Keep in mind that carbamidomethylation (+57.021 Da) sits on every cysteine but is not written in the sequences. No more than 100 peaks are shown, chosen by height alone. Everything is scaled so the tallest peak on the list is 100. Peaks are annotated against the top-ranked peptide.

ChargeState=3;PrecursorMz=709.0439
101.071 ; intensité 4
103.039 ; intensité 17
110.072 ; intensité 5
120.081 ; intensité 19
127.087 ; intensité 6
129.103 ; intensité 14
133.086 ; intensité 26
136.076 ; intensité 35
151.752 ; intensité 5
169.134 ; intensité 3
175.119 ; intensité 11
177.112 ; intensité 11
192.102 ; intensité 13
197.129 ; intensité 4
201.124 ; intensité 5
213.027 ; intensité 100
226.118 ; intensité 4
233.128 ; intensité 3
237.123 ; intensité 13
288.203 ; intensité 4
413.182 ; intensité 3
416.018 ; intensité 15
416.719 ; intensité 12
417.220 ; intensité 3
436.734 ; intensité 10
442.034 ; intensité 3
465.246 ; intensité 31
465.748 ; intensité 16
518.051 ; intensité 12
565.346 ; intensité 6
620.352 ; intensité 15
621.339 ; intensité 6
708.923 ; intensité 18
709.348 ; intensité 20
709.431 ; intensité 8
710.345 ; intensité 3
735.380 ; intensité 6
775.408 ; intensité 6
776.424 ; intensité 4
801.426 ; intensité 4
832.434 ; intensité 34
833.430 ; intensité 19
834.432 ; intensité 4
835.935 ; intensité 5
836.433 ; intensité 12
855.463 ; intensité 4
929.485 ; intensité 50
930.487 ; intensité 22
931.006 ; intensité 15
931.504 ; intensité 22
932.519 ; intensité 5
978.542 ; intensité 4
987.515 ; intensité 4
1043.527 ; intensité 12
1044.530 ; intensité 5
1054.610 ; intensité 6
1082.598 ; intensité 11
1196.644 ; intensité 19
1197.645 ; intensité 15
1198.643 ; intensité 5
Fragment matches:
175.119 → y1
288.203 → y2
620.352 → y5
735.380 → y6
832.434 → y7
416.719 → y7(2+)
929.485 → y8
465.246 → y8(2+)
1043.527 → y9
931.006 → y17(2+)
621.339 → b5
775.408 → b7
436.734 → b8(2+)
1082.598 → b10
1196.644 → b11
237.123 → a2
1054.610 → a10
201.124 → int SL
101.071 → imm(Q)
120.081 → imm(F)
136.076 → imm(Y)
417.220 → y7(2+) isotope
465.748 → y8(2+) isotope
833.430 → y7 isotope
834.432 → y7 2nd isotope
930.487 → y8 isotope
931.504 → y17(2+) isotope
1044.530 → y9 isotope
1197.645 → b11 isotope
1198.643 → b11 2nd isotope
ID: YTSLRPGPPLNPPDFQGLR
ID confidence: very strong
Modified residues: none
Theoretical neutral mass: 2124.1116 Da
Error: -0.8 ppm
Intensity explained: 56%
Bonds covered: 11 of 18
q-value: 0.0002
From protein: Centrobin (CNTROB, Q8N137)
Taxon: Homo sapiens
Residues whose order the peaks leave open: Y1-T2, S3-R5, P6-G7, P9-L10, F15-G17

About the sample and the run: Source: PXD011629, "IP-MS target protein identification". Sample details: material: SDS-PAGE gel band of immunoprecipitate; treatment: immunoprecipitation with monoclonal antibody; extract: antibody pull-down, in-gel digest. Digestion was done with trypsin. Fragmentation by HCD.